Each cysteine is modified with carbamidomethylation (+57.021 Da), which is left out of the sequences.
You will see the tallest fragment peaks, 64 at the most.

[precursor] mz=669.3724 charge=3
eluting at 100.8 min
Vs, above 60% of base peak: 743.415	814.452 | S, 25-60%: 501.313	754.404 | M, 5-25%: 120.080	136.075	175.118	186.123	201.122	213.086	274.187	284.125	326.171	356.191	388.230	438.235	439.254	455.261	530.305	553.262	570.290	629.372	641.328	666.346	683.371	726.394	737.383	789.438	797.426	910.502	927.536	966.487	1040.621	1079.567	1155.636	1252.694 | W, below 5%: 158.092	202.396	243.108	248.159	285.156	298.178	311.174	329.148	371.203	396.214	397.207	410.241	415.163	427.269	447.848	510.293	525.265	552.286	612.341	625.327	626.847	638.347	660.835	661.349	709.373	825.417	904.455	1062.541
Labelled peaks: y1 +R = 175.118; y2 +V = 274.187; y3 +N = 388.230; y4 +L = 501.313; y5 +Q = 629.372; y6 +N = 743.415; y7 +A = 814.452; y8 +I = 927.536; y9 +L = 1040.621; y10 +D = 1155.636; y11 +P = 1252.694; y11^2+ = 626.847; b4 = 356.191; b5 +V = 455.261; b6 +D = 570.290; b7 +I = 683.371; b8 +A = 754.404; b10 +PD = 966.487; b11 +L = 1079.567; y1-NH3 = 158.092; y3-NH3 = 371.203; y5-NH3 = 612.341; y6-NH3 = 726.394; y7-NH3 = 797.426; y8-NH3 = 910.502; b5-NH3 = 438.235; b6-NH3 = 553.262; b7-NH3 = 666.346; b8-NH3 = 737.383; b11-NH3 = 1062.541; a5 = 427.269; PD internal = 213.086; NQ internal = 243.108; APD internal = 284.125; GLN internal = 285.156; PDL internal = 326.171; NVD internal = 329.148; DIAP internal = 397.207; PDLI internal = 439.254; PDLIA internal = 510.293
ID: AGLNVDIAPDLIANQLNVR (confidence 99%)
Mods: none; Molecular formula: C87H148N26O28; Mass error: -0.1 ppm; Explained intensity: 82%; Bonds covered: 15 of 18; Protein: Protease Do-like 8 (KIW84_011892, A0A9D5BG97); Organism: Pisum sativum

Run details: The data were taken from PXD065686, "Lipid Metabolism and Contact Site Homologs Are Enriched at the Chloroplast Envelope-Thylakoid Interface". Sample species: Lathyrus oleraceus. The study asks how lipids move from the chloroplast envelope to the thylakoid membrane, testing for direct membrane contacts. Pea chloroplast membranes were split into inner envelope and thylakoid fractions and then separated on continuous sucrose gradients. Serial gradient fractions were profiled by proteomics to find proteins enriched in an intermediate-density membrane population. Sample conditions: material: chloroplast membrane fraction; extract: sucrose gradient membrane fraction, in-gel tryptic digest. Enzymatic digestion was performed using trypsin. Instrument: Orbitrap Eclipse.